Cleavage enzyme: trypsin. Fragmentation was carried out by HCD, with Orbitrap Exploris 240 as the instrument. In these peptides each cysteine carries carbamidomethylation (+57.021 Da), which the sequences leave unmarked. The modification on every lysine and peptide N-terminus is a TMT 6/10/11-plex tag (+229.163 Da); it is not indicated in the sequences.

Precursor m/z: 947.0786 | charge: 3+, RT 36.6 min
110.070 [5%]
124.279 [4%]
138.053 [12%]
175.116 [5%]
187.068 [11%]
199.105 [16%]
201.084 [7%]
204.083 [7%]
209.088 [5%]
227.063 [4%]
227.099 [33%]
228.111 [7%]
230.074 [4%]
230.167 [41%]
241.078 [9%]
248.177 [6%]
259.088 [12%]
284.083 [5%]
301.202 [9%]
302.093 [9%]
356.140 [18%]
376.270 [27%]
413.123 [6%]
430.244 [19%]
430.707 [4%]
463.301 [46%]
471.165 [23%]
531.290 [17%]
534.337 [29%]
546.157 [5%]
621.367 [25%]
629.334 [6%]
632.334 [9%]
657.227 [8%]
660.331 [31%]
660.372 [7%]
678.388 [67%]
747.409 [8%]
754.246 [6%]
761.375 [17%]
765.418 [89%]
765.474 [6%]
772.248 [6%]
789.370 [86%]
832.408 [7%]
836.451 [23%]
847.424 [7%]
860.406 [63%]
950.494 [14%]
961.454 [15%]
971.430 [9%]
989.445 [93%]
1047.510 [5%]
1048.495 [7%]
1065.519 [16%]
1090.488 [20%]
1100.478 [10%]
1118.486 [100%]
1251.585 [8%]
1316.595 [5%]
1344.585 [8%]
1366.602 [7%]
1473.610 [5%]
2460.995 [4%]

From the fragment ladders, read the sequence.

The precursor at m/z 947.0786 with charge 3+ has a neutral mass of 2838.214 Da.

From a start of water plus a proton (19.018), the y ions read from the C-terminal end:
y1 376.270: +357.252 = K(+229.16)
y2 463.301: +87.031 = S
y3 534.337: +71.036 = A
y4 621.367: +87.030 = S
y5 678.388: +57.021 = G
y6 765.418: +87.030 = S
y7 836.451: +71.033 = A
y8 950.494: +114.043 = N
y9 1065.519: +115.025 = D
y 1251.585: +186.066 = possibly W, or A + D, or E + G (order not shown)
y 1366.602: +115.017 = D
Final y -> MH+: 1472.62 = an unread stretch

b series, read from the N-terminus, beginning at a proton (1.007):
b1 301.202: +300.195 = A with the terminal +229.16
b2 430.244: +129.042 = E
b3 531.290: +101.046 = T
b4 660.331: +129.041 = E
b5 789.370: +129.039 = E
b6 860.406: +71.036 = A
b7 989.445: +129.039 = E
b8 1118.486: +129.041 = E
b10 1344.585: +226.099 = possibly E + P (order not shown)
b11 1473.610: +129.025 = E

Combined: AETEEAEE(226.099 Da)ED(186.066 Da)DNASGSASK. These steps give only the mass of each gap.

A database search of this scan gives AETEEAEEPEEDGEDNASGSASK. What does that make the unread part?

226.099 Da is PE, whose residues add up to 226.095.
186.066 Da is GE, whose residues add up to 186.064.
Total: 2838.257 Da calculated, 2838.214 Da from the precursor.

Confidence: 99%
Annotated peaks: 187.068 [int GE]; 199.105 [int EP-CO]; 201.084 [int EA]; 209.088 [int EP-H2O]; 227.099 [int EP]; 230.074 [int DN]; 230.167 [intact tag]; 241.078 [int EE-H2O]; 259.088 [int EE]; 284.083 [int EDG-H2O]; 301.202 [b1]; 302.093 [int EDG]; 356.140 [int EEP]; 376.270 [y1]; 430.244 [b2]; 463.301 [y2]; 471.165 [int PEED]; 531.290 [b3]; 534.337 [y3]; 621.367 [y4]; 632.334 [a4]; 657.227 [int PEEDGE]; 660.331 [b4]; 660.372 [y5-H2O]; 678.388 [y5]; 747.409 [y6-H2O]; 761.375 [a5]; 765.418 [y6]; 789.370 [b5]; 832.408 [a6]; 836.451 [y7]; 860.406 [b6]; 950.494 [y8]; 961.454 [a7]; 971.430 [b7-H2O]; 989.445 [b7]; 1047.510 [y9-H2O]; 1048.495 [y9-NH3]; 1065.519 [y9]; 1090.488 [a8]; 1100.478 [b8-H2O]; 1118.486 [b8]; 1251.585 [y11]; 1344.585 [b10]; 1366.602 [y12]; 1473.610 [b11]